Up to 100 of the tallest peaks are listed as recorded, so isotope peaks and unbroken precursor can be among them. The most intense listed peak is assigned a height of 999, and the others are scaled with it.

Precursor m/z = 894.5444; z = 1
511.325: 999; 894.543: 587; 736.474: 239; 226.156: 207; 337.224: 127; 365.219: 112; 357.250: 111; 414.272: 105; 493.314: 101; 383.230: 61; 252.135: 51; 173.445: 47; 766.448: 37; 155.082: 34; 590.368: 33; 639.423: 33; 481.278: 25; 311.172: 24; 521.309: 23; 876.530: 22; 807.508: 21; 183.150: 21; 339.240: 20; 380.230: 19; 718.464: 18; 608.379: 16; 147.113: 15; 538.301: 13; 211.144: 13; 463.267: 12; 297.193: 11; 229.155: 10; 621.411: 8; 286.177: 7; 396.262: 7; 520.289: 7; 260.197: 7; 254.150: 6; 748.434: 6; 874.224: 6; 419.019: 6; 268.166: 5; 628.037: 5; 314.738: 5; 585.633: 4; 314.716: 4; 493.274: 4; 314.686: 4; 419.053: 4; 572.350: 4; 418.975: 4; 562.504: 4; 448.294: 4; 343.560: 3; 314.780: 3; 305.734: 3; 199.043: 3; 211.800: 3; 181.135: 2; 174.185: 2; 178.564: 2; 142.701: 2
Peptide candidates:
#1 SAPKPGPLK - 0.99
Precursor error: +4.1 ppm
Share of listed intensity explained: 83%
Backbone bonds with an ion: 8 of 8
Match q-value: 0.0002
Organism: Homo sapiens
Precursor neutral mass: 893.537 Da
Residues whose order the peaks leave open: none
Interpreted peaks: 147.113 (y1), 155.082 (internal-PG), 183.150 (internal-PL-CO), 211.144 (internal-PL), 226.156 (internal-PK), 252.135 (internal-PGP), 260.197 (y2), 268.166 (internal-GPL), 297.193 (internal-APK), 339.240 (y3-H2O), 357.250 (y3), 365.219 (internal-PGPL), 380.230 (internal-PKPG), 396.262 (y4-H2O), 414.272 (y4), 463.267 (b5-H2O), 481.278 (b5), 511.325 (y5), 520.289 (b6-H2O), 538.301 (b6), 590.368 (internal-PKPGPL), 639.423 (y6), 736.474 (y7), 748.434 (b8), 807.508 (y8), 876.530 (prec-H2O), 894.543 (prec)

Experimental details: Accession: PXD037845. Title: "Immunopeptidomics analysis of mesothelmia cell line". The sample was prepared from Homo sapiens. Protease: none. For these measurements the instrument was Orbitrap Fusion.